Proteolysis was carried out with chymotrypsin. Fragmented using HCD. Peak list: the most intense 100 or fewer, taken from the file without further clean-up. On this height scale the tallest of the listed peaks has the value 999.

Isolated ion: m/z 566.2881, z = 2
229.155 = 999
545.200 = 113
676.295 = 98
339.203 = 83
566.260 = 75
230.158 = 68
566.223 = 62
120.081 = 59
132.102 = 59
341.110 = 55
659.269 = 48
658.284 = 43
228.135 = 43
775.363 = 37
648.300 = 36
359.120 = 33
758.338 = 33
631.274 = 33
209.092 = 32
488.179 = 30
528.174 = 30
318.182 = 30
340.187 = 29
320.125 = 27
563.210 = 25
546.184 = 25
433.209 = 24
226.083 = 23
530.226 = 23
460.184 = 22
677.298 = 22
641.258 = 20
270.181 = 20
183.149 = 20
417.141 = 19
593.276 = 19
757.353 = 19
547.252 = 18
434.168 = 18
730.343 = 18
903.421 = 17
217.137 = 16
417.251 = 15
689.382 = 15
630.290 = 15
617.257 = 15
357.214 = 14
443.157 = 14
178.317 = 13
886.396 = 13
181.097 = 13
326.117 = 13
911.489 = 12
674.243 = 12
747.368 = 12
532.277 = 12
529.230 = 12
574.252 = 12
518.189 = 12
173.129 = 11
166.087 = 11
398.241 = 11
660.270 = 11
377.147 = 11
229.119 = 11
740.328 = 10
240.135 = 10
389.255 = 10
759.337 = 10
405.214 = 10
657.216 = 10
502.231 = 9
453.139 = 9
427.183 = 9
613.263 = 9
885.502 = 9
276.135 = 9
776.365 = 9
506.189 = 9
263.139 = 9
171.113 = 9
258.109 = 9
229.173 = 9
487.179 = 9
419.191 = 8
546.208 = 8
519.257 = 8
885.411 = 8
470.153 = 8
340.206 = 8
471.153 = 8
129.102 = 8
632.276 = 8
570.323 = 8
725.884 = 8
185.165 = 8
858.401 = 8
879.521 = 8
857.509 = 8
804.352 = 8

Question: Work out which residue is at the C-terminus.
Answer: Leucine or isoleucine, symbol L/I.

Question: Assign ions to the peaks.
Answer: {"132.102": "y1 +L", "229.155": "y2 +P", "357.214": "y3 +Q", "359.120": "b3 +END", "506.189": "b4 +F", "563.210": "b5 +G", "676.295": "b6 +L", "775.363": "b7 +V", "903.421": "b8 +Q", "339.203": "y3-18", "340.187": "y3-17", "226.083": "b2-18", "341.110": "b3-18", "488.179": "b4-18", "545.200": "b5-18", "546.184": "b5-17", "658.284": "b6-18", "659.269": "b6-17", "757.353": "b7-18", "758.338": "b7-17", "885.411": "b8-18", "886.396": "b8-17", "648.300": "a6", "747.368": "a7", "171.113": "internal GL", "228.135": "internal VQ", "270.181": "internal GLV", "318.182": "internal FGL", "320.125": "internal DFG", "377.147": "internal NDF", "398.241": "internal GLVQ", "417.251": "internal FGLV", "433.209": "internal DFGL", "434.168": "internal NDFG", "120.081": "F immonium", "230.158": "y2 M+1", "340.206": "y3-18 M+1", "546.208": "b5-18 M+1", "660.270": "b6-17 M+1", "677.298": "b6 M+1", "759.337": "b7-17 M+1", "776.365": "b7 M+1"}

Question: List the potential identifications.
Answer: ENDFGLVQPL - 99%

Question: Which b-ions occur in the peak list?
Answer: b3, b4, b5, b6, b7 and b8.